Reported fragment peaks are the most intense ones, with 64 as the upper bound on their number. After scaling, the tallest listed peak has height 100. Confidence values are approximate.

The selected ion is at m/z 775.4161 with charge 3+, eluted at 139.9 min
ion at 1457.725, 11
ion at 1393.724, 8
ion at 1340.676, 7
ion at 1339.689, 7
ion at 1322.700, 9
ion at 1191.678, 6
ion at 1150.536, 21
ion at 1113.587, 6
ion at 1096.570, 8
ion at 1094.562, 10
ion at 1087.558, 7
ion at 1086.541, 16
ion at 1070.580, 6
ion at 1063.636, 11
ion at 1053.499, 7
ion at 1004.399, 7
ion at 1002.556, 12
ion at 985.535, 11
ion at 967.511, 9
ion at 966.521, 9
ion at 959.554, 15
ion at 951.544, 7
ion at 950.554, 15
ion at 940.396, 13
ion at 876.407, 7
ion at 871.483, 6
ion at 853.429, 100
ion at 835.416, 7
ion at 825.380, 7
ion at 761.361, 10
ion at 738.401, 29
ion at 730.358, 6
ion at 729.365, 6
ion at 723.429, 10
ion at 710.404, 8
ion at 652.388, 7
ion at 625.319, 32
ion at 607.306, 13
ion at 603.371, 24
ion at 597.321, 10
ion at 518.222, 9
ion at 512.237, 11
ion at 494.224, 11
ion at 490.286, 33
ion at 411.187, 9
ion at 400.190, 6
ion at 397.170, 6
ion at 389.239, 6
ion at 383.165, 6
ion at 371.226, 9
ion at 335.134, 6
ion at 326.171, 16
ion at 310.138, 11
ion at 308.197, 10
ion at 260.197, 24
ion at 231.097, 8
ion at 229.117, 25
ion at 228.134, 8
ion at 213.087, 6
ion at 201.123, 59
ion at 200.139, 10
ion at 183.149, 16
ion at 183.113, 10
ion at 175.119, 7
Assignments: a2 201.123, PD internal 213.087, b2 229.117, TE internal 231.097, y2 260.197, LPP internal 308.197, PPD internal 310.138, b3 326.171, y3-H2O 371.226, y3 389.239, NNK[Carbamyl] internal 400.190, PPDT internal 411.187, y4 490.286, PPDTT internal 512.237, y5 603.371, PPDTTL internal 625.319, b8-H2O 835.416, b8 853.429, y7-NH3 871.483, b9 966.521, y8-NH3 985.535, y8 1002.556, y9-NH3 1113.587
Call: DLPPDTTLLDLQNNK[Carbamyl]ITEIK [possible, 40%] / none of these [possible, 60%]

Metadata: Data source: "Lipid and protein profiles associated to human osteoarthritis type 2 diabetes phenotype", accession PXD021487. Source organism: Homo sapiens. Conditions of this sample: material: cartilage tissue; clinical group: osteoarthritis; extract: tryptic peptide digest. Digestion was done with trypsin. Peptides were fragmented with HCD and the spectra were recorded on Q Exactive.